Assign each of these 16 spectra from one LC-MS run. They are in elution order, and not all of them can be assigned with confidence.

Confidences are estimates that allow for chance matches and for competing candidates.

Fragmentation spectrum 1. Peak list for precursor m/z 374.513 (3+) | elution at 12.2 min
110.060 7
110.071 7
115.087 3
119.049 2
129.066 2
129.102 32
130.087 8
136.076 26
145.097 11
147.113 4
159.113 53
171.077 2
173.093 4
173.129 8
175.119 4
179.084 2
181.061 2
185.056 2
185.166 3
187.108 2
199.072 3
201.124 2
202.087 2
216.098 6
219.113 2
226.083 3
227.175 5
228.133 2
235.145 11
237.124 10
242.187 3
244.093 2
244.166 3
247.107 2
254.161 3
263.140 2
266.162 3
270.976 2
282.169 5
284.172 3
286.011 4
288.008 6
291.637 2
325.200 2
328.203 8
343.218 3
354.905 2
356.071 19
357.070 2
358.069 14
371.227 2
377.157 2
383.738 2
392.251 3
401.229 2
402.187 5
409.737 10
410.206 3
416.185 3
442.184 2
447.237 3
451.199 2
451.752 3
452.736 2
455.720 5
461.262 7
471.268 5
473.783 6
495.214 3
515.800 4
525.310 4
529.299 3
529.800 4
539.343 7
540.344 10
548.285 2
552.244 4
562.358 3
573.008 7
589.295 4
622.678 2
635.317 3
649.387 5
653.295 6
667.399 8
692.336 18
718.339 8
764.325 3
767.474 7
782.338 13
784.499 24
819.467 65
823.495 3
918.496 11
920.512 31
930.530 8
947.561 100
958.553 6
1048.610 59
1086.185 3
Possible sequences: {"SVNEGSTYHK": "99%"}
Modifications: none; Theoretical neutral mass: 1120.5149 Da; Matched intensity: 21%; Protein: Protein phosphatase 1 regulatory subunit 12A (PPP1R12A, O14974); Protein's organism: Homo sapiens
Peak labels: 159.113 a2 | 129.102 y1-H2O | 136.076 imm Y | 692.336 y6 | 130.087 y1-NH3 | 110.071 imm H | 402.187 y7-H2O++ | 147.113 y1 | 447.237 y3 | 284.172 y2 | 266.162 y2-H2O | 635.317 y5 | 548.285 y4 | 187.108 b2

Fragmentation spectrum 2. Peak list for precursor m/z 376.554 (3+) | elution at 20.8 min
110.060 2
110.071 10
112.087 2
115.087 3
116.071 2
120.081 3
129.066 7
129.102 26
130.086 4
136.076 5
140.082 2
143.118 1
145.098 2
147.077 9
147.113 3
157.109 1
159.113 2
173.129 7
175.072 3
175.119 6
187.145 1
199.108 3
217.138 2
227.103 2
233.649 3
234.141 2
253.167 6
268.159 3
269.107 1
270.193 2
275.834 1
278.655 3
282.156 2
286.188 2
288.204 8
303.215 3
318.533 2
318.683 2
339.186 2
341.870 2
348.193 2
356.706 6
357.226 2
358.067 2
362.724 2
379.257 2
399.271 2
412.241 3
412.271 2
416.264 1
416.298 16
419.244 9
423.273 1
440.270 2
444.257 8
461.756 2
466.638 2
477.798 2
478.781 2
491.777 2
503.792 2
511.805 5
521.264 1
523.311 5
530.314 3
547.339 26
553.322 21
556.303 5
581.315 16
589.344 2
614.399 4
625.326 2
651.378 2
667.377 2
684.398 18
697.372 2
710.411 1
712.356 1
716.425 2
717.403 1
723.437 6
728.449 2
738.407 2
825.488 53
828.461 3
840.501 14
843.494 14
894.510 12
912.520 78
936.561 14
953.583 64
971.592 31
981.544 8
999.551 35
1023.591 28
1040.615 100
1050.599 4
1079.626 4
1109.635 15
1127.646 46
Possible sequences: {"SSIRHMIRK": "99%"}
Modifications: none; Theoretical neutral mass: 1126.6393 Da; Matched intensity: 53%; Protein: Large ribosomal subunit protein eL28 (RPL28, P46779); Protein's organism: Homo sapiens
Peak labels: 1040.615 y8 | 953.583 y7 | 1127.646 precursor | 1023.591 y8-NH3 | 547.339 y4 | 129.102 y1-H2O | 553.322 a5 | 684.398 y5 | 416.298 y3 | 581.315 b5 | 936.561 y7-NH3 | 840.501 y6 | 110.071 imm H | 147.077 a2 | 981.544 b8 | 444.257 b4 | 511.805 y8-H2O++ | 130.086 y1-NH3 | 303.215 y2 | 412.241 y6-NH3++ | 530.314 y4-NH3 | 175.072 b2 | 147.113 y1 | 286.188 y2-NH3 | 357.226 SIR internal | 270.193 IR internal | 399.271 y3-NH3 | 667.377 y5-NH3 | 318.533 y7+++ | 112.087 imm R-NH3 | 282.156 b5-H2O++ | 712.356 b6 | 269.107 HM internal | 416.264 a4

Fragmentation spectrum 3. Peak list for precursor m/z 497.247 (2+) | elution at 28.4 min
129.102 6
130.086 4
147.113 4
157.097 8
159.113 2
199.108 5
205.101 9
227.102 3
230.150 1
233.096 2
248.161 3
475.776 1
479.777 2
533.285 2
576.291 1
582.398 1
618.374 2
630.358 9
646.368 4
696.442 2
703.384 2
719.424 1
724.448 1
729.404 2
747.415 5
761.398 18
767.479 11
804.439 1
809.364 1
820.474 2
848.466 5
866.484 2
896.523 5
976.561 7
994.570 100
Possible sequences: {"TMMGQQVAK": "90%"}
Modifications: none; Theoretical neutral mass: 992.4783 Da; Matched intensity: 22%; Protein: Prostaglandin reductase 1 (PTGR1, Q14914); Protein's organism: Homo sapiens
Peak labels: 761.398 y7 | 205.101 a2 | 630.358 y6 | 129.102 y1-H2O | 147.113 y1 | 130.086 y1-NH3 | 233.096 b2
Probably co-isolated: PEAGGPPIKK, 2+, precursor 497.29. Ions: 227.102 b2 | 582.398 y5 | 696.442 y7 | 767.479 y8 | 896.523 y9

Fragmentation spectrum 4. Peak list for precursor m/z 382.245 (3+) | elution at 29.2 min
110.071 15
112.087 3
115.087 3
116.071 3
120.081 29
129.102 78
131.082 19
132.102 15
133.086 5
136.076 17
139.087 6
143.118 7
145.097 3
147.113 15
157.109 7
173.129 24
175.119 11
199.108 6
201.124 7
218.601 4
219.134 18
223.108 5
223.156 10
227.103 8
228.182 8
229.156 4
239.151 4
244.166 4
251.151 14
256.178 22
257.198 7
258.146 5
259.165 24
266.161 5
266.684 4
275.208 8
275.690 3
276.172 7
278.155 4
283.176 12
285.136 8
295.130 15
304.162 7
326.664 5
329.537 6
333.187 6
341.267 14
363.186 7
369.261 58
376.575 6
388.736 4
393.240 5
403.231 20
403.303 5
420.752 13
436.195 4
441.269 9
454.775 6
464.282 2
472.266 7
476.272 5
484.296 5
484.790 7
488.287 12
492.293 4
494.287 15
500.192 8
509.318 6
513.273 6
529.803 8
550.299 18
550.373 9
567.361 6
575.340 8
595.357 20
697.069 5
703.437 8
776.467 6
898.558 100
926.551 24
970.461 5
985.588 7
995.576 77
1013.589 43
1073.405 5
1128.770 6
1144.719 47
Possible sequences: {"RVLPEFKKK": "99%"}
Modifications: none; Theoretical neutral mass: 1143.7128 Da; Matched intensity: 31%; Protein: Focadhesin (FOCAD, Q5VW36); Protein's organism: Homo sapiens
Peak labels: 129.102 y1-H2O | 369.261 b3 | 1144.719 precursor | 120.081 b2-NH3++ | 256.178 b2 | 595.357 b5 | 147.113 y1 | 341.267 a3 | 550.373 y4 | 275.208 y2 | 228.182 a2 | 257.198 y2-H2O | 776.467 y6 | 567.361 a5 | 403.303 y3 | 388.736 y6++ | 239.151 b2-NH3 | 275.690 y4++ | 112.087 imm R-NH3

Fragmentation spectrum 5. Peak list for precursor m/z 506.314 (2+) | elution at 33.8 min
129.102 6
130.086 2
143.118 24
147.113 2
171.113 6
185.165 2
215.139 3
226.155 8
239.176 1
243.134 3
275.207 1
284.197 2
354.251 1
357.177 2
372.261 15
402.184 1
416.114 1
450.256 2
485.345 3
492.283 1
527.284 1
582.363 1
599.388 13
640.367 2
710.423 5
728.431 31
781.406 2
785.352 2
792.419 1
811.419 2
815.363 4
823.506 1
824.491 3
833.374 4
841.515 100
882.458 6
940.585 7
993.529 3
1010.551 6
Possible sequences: {"AVIENLPKK": "99%"}
Modifications: none; Theoretical neutral mass: 1010.6124 Da; Matched intensity: 86%; Protein: Probable ATP-dependent RNA helicase DDX10 (DDX10, Q13206); Protein's organism: Homo sapiens
Peak labels: 841.515 y7 | 728.431 y6 | 143.118 a2 | 372.261 y3 | 599.388 y5 | 226.155 PK internal | 940.585 y8 | 129.102 y1-H2O | 171.113 b2 | 710.423 y6-H2O | 243.134 IE internal | 215.139 IE-CO internal | 824.491 y7-NH3 | 485.345 y4 | 357.177 IEN internal | 640.367 b6 | 130.086 y1-NH3 | 147.113 y1 | 284.197 b3 | 823.506 y7-H2O | 527.284 b5 | 275.207 y2 | 582.363 y5-NH3 | 354.251 y3-H2O

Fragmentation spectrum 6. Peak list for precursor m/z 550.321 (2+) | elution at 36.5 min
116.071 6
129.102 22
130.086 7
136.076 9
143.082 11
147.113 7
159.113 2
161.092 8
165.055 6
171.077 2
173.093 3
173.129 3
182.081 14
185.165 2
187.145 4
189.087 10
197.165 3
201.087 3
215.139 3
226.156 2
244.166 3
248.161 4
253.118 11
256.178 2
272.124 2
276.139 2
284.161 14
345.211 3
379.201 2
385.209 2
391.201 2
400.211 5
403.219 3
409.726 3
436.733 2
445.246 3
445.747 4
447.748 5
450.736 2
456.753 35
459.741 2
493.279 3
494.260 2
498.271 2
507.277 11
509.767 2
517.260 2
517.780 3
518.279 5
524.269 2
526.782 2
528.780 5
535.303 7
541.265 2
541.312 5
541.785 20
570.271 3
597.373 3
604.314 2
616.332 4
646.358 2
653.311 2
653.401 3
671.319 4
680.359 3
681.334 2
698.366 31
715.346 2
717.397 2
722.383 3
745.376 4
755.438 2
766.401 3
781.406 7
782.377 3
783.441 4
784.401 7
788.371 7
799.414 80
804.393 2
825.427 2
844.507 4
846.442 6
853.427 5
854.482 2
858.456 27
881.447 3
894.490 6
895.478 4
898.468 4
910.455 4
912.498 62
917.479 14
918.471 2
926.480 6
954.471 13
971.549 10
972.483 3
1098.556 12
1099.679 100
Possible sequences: {"KIIEVGDTPK": "90%"}
Modifications: none; Theoretical neutral mass: 1098.6285 Da; Matched intensity: 12%
Peak labels: 858.456 y8 | 129.102 y1-H2O | 971.549 y9 | 147.113 y1 | 130.086 y1-NH3 | 541.312 precursor-H2O++ | 616.332 y6 | 745.376 y7 | 345.211 y3 | 244.166 y2 | 517.260 y5 | 755.438 b7 | 226.156 y2-H2O
Probably co-isolated: KM(ox)KEIAEAY, 2+, precursor 549.78. Ions: 182.081 y1 | 253.118 y2 | 276.139 b2 | 646.358 b5 | 717.397 b6 | 846.442 b7 | 917.479 b8

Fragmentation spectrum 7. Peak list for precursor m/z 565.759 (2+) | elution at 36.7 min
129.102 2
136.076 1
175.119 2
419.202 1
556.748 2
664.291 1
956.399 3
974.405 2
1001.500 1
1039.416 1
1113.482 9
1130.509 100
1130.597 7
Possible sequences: {"RSMMSAYER": "90%"}
Modifications: none; Theoretical neutral mass: 1129.5008 Da; Matched intensity: 84%; Protein: Protein SON (SON, P18583); Protein's organism: Homo sapiens
Peak labels: 1130.509 precursor | 956.399 b8 | 974.405 y8 | 175.119 y1 | 556.748 precursor-H2O++ | 136.076 imm Y | 664.291 b6

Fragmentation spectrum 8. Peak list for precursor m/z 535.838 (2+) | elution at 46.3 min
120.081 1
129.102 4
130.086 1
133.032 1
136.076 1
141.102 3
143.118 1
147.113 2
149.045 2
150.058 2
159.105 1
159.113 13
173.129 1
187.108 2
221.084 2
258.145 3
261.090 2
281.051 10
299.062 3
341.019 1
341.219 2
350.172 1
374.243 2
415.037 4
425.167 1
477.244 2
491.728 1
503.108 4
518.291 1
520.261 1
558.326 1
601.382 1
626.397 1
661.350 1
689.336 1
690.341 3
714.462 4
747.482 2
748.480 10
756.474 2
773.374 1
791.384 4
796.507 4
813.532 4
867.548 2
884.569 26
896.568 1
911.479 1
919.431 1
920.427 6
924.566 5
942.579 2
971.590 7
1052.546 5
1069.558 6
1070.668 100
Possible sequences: {"SVAVLRGIQK": "99%"}
Modifications: none; Theoretical neutral mass: 1069.6608 Da; Matched intensity: 62%; Protein: DNA-directed RNA polymerase III subunit RPC5 (POLR3E, Q9NVU0); Protein's organism: Homo sapiens
Peak labels: 1070.668 precursor | 884.569 y8 | 159.113 a2 | 924.566 b9 | 796.507 b8 | 129.102 y1-H2O | 714.462 y6 | 813.532 y7 | 258.145 b3 | 147.113 y1 | 187.108 b2 | 867.548 y8-NH3 | 130.086 y1-NH3 | 626.397 b6 | 601.382 y5 | 896.568 a9

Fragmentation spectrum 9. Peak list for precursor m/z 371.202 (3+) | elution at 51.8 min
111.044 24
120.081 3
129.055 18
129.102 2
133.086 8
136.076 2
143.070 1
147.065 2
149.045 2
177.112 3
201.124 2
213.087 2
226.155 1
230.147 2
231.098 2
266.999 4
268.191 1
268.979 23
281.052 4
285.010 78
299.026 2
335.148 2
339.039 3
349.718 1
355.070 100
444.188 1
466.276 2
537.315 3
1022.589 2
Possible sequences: {"QAFDLAYRK": "90%"}
Modifications: none; Theoretical neutral mass: 1110.5822 Da; Matched intensity: 5%; Protein: PTB domain-containing engulfment adapter protein 1 (GULP1, Q9UBP9); Protein's organism: Homo sapiens
Peak labels: 120.081 imm F | 537.315 y4 | 466.276 y3 | 129.102 y1-H2O | 136.076 imm Y | 444.188 b4-H2O

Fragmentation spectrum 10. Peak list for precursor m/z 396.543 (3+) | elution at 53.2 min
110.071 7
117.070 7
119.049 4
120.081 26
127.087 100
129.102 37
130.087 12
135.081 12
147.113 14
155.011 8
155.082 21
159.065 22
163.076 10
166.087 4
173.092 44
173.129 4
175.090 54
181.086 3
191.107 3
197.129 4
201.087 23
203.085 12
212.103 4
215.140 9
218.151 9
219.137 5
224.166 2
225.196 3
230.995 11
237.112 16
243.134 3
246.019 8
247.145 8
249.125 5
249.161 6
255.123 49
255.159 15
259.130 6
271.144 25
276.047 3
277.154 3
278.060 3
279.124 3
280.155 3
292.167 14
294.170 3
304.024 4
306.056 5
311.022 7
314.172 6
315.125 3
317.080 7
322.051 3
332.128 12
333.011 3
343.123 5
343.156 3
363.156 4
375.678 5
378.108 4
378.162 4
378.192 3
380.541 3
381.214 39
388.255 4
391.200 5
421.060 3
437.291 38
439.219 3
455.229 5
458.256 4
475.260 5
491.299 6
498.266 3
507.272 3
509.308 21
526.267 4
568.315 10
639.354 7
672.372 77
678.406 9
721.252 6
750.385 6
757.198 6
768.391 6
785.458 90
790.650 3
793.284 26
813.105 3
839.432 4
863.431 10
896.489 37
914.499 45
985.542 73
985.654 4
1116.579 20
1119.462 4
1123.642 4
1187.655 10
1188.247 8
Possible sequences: {"AMAEIYKYAK": "99%"}
Modifications: none; Theoretical neutral mass: 1186.6056 Da; Matched intensity: 45%; Protein: Plexin-D1 (PLXND1, Q9Y4D7); Protein's organism: Homo sapiens
Peak labels: 785.458 y6 | 672.372 y5 | 985.542 y8 | 175.090 a2 | 914.499 y7 | 381.214 y3 | 896.489 y7-H2O | 129.102 y1-H2O | 509.308 y4 | 1116.579 y9 | 255.159 y4++ | 147.113 y1 | 203.085 b2 | 130.087 y1-NH3 | 332.128 MAE internal | 568.315 IYKY internal | 218.151 y2 | 491.299 y4-H2O | 314.172 AEI internal | 455.229 YKY internal | 526.267 YKYA internal

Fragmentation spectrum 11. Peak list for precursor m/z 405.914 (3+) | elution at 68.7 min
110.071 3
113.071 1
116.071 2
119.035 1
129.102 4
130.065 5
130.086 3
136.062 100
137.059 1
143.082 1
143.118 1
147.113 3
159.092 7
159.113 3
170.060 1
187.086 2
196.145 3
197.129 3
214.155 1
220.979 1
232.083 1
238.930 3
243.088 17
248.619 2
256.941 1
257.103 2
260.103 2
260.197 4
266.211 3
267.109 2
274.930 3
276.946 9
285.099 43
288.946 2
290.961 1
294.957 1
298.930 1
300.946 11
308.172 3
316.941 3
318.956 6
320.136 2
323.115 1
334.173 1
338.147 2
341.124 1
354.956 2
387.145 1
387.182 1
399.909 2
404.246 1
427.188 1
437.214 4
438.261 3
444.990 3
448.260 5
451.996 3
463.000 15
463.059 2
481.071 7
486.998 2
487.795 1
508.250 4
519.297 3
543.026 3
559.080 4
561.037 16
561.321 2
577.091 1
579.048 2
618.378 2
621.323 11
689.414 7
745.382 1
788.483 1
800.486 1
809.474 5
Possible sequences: {"QIVSVAARMLK": "90%"}
Modifications: none; Theoretical neutral mass: 1214.7169 Da; Matched intensity: 8%; Protein: Isochorismatase domain-containing protein 2 (ISOC2, Q96AB3); Protein's organism: Homo sapiens
Peak labels: 689.414 y6 | 260.197 y2 | 129.102 y1-H2O | 147.113 y1 | 130.086 y1-NH3 | 438.261 y8++ | 399.909 precursor-H2O+++ | 618.378 y5 | 404.246 b8-H2O++ | 487.795 y9++ | 788.483 y7 | 214.155 a2
Probably co-isolated: AVHEAWAGMLK, 3+, precursor 404.88. Ions: 308.172 b3 | 437.214 b4 | 448.260 y4 | 508.250 b5 | 519.297 y5

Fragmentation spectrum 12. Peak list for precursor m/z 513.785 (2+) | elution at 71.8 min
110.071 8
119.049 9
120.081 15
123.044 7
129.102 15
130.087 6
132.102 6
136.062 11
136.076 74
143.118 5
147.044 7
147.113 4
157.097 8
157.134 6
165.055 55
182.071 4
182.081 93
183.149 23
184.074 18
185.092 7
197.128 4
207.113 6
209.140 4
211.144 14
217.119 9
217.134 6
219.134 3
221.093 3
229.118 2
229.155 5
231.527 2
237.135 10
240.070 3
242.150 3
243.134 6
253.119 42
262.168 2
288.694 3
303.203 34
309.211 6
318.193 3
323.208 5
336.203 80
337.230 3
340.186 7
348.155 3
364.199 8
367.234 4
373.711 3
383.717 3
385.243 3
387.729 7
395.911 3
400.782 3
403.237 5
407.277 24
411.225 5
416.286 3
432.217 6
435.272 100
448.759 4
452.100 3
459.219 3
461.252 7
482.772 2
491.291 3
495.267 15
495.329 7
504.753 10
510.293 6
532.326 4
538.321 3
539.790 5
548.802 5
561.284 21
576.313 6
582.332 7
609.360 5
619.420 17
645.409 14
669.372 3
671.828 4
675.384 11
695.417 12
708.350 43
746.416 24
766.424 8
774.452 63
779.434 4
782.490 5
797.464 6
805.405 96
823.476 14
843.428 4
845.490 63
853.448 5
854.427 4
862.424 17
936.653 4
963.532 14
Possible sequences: {"VVHVPLEAY": "99%"}
Modifications: none; Theoretical neutral mass: 1025.5546 Da; Matched intensity: 48%; Protein: Serine/threonine-protein kinase MRCK beta (CDC42BPB, Q9Y5S2); Protein's organism: Homo sapiens
Peak labels: 435.272 b4 | 182.081 y1 | 336.203 b3 | 136.076 imm Y | 774.452 b7 | 845.490 b8 | 253.119 y2 | 407.277 a4 | 183.149 PL-CO internal | 211.144 PL internal | 645.409 b6 | 237.135 VH internal | 110.071 imm H | 340.186 PLE internal | 387.729 b7++ | 243.134 LE internal | 411.225 PLEA internal | 323.208 b6++ | 197.128 VP internal | 532.326 b5 | 209.140 VH-CO internal | 318.193 b3-H2O

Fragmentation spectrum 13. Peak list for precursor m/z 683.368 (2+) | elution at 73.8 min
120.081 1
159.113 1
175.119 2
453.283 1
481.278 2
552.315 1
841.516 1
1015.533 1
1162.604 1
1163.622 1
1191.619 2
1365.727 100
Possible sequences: {"SVFTNERFPLR": "60%", "something else": "40%"}
Peak labels: 1365.727 precursor | 1191.619 b10 | 175.119 y1 | 1163.622 a10 | 1162.604 y9-NH3 | 159.113 a2 | 1015.533 y8-NH3 | 120.081 imm F

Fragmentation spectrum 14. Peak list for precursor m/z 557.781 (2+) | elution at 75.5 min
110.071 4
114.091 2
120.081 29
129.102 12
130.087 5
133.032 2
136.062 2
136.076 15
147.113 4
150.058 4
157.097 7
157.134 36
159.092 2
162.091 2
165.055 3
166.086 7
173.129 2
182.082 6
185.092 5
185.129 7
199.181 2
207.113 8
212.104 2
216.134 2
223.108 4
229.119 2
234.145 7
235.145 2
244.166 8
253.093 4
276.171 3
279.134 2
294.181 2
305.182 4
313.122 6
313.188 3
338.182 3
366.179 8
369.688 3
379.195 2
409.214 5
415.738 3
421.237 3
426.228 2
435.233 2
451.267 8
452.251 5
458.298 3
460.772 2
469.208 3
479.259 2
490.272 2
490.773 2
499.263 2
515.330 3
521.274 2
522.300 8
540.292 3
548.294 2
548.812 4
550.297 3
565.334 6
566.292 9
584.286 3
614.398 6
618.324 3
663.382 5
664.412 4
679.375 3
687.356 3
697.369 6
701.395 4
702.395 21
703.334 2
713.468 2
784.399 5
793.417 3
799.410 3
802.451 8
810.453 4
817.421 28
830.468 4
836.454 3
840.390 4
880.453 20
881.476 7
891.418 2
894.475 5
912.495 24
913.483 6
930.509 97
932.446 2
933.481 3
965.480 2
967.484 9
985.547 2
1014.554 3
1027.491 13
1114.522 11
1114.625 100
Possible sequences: {"FSSNLDLRY": "99%"}
Modifications: none; Theoretical neutral mass: 1113.5455 Da; Matched intensity: 16%; Protein: Single-strand DNA endonuclease ASTE1 (ASTE1, Q2TB18); Protein's organism: Homo sapiens
Peak labels: 120.081 imm F | 880.453 y7 | 136.076 imm Y | 566.292 y4 | 967.484 y8 | 207.113 a2 | 451.267 y3 | 182.082 y1 | 679.375 y5 | 338.182 y2 | 933.481 b8 | 793.417 y6
Probably co-isolated: AIIDHIFASK, 2+, precursor 557.82. Ions: 147.113 y1 | 185.129 b2 | 234.145 y2 | 305.182 y3 | 452.251 y4 | 550.297 b5 | 565.334 y5 | 663.382 b6 | 702.395 y6 | 810.453 b7 | 817.421 y7 | 930.509 y8

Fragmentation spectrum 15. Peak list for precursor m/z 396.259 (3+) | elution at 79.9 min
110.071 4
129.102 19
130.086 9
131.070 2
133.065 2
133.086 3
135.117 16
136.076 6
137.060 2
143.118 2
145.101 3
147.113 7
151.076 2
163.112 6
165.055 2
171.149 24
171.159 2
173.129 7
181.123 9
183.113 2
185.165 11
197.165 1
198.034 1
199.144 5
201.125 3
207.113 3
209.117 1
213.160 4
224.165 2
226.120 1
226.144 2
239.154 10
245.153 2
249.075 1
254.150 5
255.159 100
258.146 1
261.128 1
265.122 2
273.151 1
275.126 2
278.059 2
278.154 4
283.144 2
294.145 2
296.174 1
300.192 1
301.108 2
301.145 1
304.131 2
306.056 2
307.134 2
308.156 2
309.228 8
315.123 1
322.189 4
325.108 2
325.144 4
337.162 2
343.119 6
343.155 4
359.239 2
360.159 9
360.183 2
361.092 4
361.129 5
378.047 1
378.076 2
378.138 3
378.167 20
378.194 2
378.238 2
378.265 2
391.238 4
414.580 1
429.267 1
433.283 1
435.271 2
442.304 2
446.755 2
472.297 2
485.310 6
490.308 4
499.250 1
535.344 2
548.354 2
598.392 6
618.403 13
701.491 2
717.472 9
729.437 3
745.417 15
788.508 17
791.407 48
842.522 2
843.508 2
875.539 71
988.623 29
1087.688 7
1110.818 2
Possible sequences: {"VVLSAVKVLMK": "99%"}
Modifications: none; Theoretical neutral mass: 1185.7519 Da; Matched intensity: 36%
Peak labels: 875.539 y8 | 988.623 y9 | 171.149 a2 | 129.102 y1-H2O | 788.508 y7 | 618.403 y5 | 717.472 y6 | 130.086 y1-NH3 | 147.113 y1 | 1087.688 y10 | 199.144 b2 | 490.308 y4 | 391.238 y3 | 278.154 y2 | 472.297 y4-H2O | 535.344 y10-H2O++ | 359.239 y6++ | 429.267 y8-H2O++ | 300.192 VLS internal | 258.146 SAV internal | 261.128 y2-NH3

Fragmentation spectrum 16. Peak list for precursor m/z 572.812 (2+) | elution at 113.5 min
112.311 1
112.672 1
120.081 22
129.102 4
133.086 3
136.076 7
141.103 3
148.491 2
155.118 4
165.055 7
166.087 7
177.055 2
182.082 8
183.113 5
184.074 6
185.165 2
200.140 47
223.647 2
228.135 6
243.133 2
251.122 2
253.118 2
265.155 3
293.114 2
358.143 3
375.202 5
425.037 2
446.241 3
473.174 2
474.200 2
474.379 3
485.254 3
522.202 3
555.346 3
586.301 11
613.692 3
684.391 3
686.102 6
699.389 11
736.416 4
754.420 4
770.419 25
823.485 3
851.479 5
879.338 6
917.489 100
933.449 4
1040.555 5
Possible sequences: {"NIFAITFRY": "99%"}
Modifications: none; Theoretical neutral mass: 1143.6077 Da; Matched intensity: 67%; Protein: E3 ubiquitin-protein ligase UBR2 (UBR2, Q8IWV8); Protein's organism: Homo sapiens
Peak labels: 917.489 y7 | 200.140 a2 | 770.419 y6 | 120.081 imm F | 586.301 y4 | 699.389 y5 | 182.082 y1 | 136.076 imm Y | 228.135 b2 | 375.202 b3 | 485.254 y3 | 446.241 b4

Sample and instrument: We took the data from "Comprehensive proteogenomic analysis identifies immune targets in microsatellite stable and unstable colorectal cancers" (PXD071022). The material is from Homo sapiens. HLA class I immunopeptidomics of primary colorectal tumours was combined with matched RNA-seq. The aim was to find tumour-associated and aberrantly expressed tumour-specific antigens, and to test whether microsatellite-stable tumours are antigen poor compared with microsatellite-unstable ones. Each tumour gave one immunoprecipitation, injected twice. Recorded for this sample: material: primary tumor tissue (colon); clinical group: colorectal adenocarcinoma; extract: HLA class I peptides (W6/32 immunoprecipitation). The workflow contained no protease digestion step. Run on Orbitrap Ascend.